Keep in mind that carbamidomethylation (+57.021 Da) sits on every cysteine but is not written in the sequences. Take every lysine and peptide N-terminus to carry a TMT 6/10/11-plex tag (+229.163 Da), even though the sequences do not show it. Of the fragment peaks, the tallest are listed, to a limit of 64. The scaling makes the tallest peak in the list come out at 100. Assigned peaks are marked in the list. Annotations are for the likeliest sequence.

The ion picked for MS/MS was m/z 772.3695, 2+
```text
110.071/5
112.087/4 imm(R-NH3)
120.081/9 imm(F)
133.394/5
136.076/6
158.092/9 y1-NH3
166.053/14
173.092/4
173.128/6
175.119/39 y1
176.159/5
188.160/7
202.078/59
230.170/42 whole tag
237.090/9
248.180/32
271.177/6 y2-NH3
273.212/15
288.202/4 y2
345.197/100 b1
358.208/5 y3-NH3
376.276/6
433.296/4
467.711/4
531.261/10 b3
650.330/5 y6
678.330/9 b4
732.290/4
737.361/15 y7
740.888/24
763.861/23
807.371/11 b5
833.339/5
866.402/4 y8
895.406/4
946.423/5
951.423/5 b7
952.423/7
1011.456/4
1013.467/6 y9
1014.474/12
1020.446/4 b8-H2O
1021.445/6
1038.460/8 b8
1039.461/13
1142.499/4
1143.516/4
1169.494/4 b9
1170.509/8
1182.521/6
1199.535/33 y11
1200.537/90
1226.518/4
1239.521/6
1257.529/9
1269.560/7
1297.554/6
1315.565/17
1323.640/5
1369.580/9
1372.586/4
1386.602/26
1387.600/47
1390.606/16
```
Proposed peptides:
- N[+0.9840]GEFESGSMSLR (high)
Formula: C61[13C]4H103N16[15N]O24S; Error: +3.7 ppm; Intensity explained: 38%; Cleavages seen: 10 of 11; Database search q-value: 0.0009; Precursor neutral mass: 1542.724 Da; Order taken from the database: G2-E3

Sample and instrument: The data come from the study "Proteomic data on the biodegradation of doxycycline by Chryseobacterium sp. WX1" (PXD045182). Organism: Chryseobacterium sp. P567. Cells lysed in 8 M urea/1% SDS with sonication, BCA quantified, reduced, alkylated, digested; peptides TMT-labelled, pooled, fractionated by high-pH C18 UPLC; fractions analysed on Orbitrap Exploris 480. Experimental condition: strain: WX1; material: cells; time: 24 h; medium: doxycycline degradation medium. The peptides result from digestion with trypsin. The peptide ions were fragmented by HCD; the mass spectrometer was Orbitrap Exploris 480.